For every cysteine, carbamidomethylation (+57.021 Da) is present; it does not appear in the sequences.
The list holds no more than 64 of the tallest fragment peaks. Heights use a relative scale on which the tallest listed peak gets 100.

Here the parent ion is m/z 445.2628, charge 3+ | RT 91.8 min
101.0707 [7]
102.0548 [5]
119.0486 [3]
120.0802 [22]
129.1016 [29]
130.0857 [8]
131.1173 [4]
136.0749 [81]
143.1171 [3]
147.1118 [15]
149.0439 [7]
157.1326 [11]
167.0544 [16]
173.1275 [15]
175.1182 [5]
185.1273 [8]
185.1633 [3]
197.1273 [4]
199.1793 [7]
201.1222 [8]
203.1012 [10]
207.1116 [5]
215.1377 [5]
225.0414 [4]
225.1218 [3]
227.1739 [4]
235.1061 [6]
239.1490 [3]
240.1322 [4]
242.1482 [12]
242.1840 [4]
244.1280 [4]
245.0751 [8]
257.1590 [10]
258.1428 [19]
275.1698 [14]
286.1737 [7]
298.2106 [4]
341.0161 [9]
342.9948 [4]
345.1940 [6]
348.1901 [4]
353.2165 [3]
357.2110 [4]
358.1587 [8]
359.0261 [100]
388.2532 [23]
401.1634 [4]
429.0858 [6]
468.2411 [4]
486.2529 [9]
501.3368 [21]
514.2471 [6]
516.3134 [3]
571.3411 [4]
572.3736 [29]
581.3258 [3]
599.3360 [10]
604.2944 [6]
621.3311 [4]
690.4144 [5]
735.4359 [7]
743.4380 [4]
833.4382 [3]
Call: LKDELYAILQK (firm, 99%)
Mods: none | Molecular formula: C62H104N14O18 | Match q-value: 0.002 | Measured neutral mass: 1332.767 Da | Order not fixed by the main ion series: L1-K2
What each peak is:
101.0707	Imm-Q
102.0548	Imm-E
129.1016	y1-H2O
130.0857	y1-NH3
136.0749	Imm-Y
147.1118	y1
242.1840	b2
257.1590	y2-H2O
258.1428	y2-NH3
275.1698	y2
298.2106	int(AIL)
348.1901	int(LYA)
357.2110	b3
358.1587	int(DEL)
388.2532	y3
468.2411	b4-H2O
486.2529	b4
501.3368	y4
571.3411	a5
572.3736	y5
581.3258	b5-H2O
599.3360	b5
735.4359	y6
833.4382	b7

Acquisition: Protein cleavage by trypsin. Mass spectrometer Q Exactive Plus, fragmentation HCD.